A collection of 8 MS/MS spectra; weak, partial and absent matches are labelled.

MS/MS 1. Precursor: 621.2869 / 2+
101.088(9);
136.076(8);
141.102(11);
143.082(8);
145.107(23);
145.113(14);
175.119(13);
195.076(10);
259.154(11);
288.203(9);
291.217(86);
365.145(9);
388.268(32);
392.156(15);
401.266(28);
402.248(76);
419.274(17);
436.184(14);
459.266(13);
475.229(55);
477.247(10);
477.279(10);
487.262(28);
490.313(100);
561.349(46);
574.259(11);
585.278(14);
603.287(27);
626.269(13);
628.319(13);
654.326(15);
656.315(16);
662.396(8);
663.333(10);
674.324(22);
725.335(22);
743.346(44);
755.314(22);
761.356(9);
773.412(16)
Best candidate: (itraq4)-NLDENYC(pam)R
How sure: 40%
Matched peaks: 136.076 (immonium Y), 145.107 (intact tag), 175.119 (y1), 259.154 (b1), 459.266 (a3), 487.262 (b3), 626.269 (y4), 755.314 (y5)

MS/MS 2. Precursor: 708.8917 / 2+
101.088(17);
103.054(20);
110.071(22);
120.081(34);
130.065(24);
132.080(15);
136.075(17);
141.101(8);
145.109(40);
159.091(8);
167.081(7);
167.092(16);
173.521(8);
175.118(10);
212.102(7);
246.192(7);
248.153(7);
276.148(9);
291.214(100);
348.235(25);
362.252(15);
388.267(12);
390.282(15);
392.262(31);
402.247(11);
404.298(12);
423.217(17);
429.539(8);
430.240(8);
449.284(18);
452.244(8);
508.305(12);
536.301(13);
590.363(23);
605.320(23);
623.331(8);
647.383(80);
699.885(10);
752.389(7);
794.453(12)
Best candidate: none found

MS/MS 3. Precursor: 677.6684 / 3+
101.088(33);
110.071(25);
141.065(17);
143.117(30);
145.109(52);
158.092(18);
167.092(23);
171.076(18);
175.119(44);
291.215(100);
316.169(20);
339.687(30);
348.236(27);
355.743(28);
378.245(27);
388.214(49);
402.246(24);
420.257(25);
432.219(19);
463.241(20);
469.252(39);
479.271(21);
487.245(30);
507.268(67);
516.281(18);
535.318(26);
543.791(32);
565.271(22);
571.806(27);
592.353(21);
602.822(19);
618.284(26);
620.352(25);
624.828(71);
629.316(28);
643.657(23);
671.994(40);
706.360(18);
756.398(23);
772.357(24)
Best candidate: (itraq4)-LEEEEDRGQQLQAE(cam)R
How sure: 40%
Matched peaks: 145.109 (intact tag), 158.092 (y1-NH3), 175.119 (y1), 432.219 (y3), 516.281 (b3), 571.806 (y9^2), 629.316 (y10^2), 671.994 (prec-NH3^3)

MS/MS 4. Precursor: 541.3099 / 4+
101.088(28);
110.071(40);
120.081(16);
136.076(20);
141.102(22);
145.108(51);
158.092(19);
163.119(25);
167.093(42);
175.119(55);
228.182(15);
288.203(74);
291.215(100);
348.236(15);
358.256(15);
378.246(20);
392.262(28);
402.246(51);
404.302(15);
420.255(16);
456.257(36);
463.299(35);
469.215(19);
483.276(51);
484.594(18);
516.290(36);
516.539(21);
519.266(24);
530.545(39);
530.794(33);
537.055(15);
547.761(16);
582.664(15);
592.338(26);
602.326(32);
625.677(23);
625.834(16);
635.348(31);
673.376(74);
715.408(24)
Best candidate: (itraq4)-K(itraq4)VTE(cam)ENK(itraq4)ELANELR
How sure: 35%
Matched peaks: 145.108 (intact tag), 158.092 (y1-NH3), 175.119 (y1), 288.203 (y2), 402.246 (b4^2), 483.276 (b8^3), 516.290 (int ENK(itraq4)), 537.055 (prec-NH3^4), 582.664 (b11^3), 602.326 (y5), 625.677 (b12^3), 715.408 (y6)

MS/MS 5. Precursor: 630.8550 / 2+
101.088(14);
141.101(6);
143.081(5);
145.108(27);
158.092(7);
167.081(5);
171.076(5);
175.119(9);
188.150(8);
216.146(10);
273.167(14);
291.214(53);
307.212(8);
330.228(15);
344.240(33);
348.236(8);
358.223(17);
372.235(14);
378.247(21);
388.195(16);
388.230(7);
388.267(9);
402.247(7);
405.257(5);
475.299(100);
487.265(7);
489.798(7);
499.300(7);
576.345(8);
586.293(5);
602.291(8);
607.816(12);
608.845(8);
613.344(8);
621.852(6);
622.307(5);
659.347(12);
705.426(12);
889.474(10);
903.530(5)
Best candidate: (itraq4)-AGVE(-h2o)TTTPSK(itraq4)
How sure: 55%
Competing matches: (itraq4)-AGVETT(-h2o)TPSK(itraq4) (confidence 15%); (itraq4)-AGVET(-h2o)TTPSK(itraq4) (confidence 15%)
Matched peaks (best match): 145.108 (intact tag), 188.150 (a1), 216.146 (b1), 273.167 (b2), 291.214 (y1), 344.240 (a3), 372.235 (b3), 378.247 (y2), 475.299 (y3), 576.345 (y4), 621.852 (prec-H2O^2), 889.474 (y7)

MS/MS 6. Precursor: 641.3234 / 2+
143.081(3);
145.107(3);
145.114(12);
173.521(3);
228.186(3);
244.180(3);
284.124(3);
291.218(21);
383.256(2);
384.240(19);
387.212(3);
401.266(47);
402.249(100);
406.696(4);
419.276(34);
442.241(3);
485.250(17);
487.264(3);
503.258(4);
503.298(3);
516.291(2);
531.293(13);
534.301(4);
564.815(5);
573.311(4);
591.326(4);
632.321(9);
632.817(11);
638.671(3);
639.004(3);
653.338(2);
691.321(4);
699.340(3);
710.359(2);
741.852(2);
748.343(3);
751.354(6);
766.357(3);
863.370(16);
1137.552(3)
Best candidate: (itraq4)-VGTEC(cam)GN(deam)QK(itraq4)
How sure: 99%
Matched peaks: 244.180 (b1), 291.218 (y1), 384.240 (b3-H2O), 401.266 (y2-H2O), 402.249 (b3), 419.276 (y2), 503.298 (a4), 516.291 (y3-H2O), 531.293 (b4), 534.301 (y3), 573.311 (y4-H2O), 591.326 (y4), 632.321 (prec-H2O^2), 632.817 (prec-NH3^2), 691.321 (b5), 748.343 (b6), 751.354 (y5), 863.370 (b7)

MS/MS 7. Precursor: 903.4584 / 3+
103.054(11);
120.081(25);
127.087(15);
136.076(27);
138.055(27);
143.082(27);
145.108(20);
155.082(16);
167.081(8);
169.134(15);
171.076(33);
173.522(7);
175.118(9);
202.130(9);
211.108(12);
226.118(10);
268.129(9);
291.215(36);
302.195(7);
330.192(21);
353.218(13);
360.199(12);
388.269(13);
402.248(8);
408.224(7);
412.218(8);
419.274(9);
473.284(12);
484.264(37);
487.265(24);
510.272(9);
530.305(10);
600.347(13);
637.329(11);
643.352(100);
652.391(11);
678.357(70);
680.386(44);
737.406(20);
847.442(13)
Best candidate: (itraq4)-GQPGPVGPQGYNGPP(ox)GLQGFP(ox)GLQGR
How sure: 35%
Matched peaks: 120.081 (immonium F), 127.087 (int PG-CO), 136.076 (immonium Y), 143.082 (int P(ox)G-CO), 145.108 (intact tag), 155.082 (int PG), 171.076 (int P(ox)G), 175.118 (y1), 202.130 (b1), 211.108 (int PP(ox)), 226.118 (int QP), 268.129 (int GPP(ox)), 302.195 (a2), 330.192 (b2), 360.199 (y3), 408.224 (int PGPVG), 412.218 (int P(ox)GLQ), 473.284 (y4), 484.264 (b4), 530.305 (y5), 643.352 (y6), 652.391 (a6), 678.357 (y13^2), 680.386 (b6), 737.406 (b7), 847.442 (y8)

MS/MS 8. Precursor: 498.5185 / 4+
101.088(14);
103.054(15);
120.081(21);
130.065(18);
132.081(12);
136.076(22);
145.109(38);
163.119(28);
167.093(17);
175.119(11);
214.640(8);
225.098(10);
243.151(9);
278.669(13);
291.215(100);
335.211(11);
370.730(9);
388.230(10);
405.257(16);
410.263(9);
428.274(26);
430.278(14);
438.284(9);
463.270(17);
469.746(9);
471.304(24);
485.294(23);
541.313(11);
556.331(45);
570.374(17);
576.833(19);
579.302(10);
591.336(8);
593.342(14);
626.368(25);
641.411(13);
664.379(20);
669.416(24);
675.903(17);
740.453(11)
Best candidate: (itraq4)-ATLYALSHAVNN(deam)YHK(itraq4)
How sure: 40%
Competing matches: (itraq4)-ATLYALSHAVN(deam)NYHK(itraq4) (confidence 30%)
Matched peaks (best match): 136.076 (immonium Y), 145.109 (intact tag), 214.640 (y2^2), 291.215 (y1), 410.263 (y2-H2O), 428.274 (y2), 430.278 (b3), 591.336 (y3), 593.342 (b4), 664.379 (b5)

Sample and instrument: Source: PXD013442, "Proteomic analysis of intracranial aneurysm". The sample analysed here came from Homo sapiens. Sample conditions: material: brain vessel tissue; groups in itraq mix: control and three intracranial aneurysm subgroups (pooled). The proteins were cleaved with trypsin. Run on LTQ Orbitrap, fragmented with HCD.